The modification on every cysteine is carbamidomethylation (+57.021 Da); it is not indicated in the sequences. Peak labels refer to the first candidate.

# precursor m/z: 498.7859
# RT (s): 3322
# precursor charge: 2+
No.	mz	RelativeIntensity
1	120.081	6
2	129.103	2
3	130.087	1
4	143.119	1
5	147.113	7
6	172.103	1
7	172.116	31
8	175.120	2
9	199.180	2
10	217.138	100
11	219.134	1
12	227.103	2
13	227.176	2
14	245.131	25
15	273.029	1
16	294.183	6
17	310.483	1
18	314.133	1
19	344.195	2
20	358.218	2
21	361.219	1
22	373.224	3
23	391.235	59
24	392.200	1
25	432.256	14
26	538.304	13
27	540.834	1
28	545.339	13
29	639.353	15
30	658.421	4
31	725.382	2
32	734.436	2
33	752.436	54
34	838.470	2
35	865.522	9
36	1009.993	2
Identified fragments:
| m/z | ion |
|---|---|
| 147.11 | y1+ +K |
| 294.18 | y2+ +F |
| 391.24 | y3+ +P |
| 538.30 | y4+ +F |
| 639.35 | y5+ +T |
| 752.44 | y6+ +L |
| 865.52 | y7+ +I |
| 245.13 | b2+ +MI |
| 358.22 | b3+ +L |
| 129.10 | y1-H2O+ |
| 130.09 | y1-NH3+ |
| 373.22 | y3-H2O+ |
| 217.14 | a2+ |
| 199.18 | internal IL-CO |
| 227.18 | internal IL |
| 392.20 | internal FPF |
| 120.08 | immonium F |
Best candidate: MILTFPFK 99%
Mods: none; Chemical formula: C50H77N9O10S; Calculated mass: 995.5514 Da; Precursor mass error: +5.9 ppm; Backbone bonds with an ion: 7 of 7

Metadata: The material is from Homo sapiens. Fragmentation mode: HCD.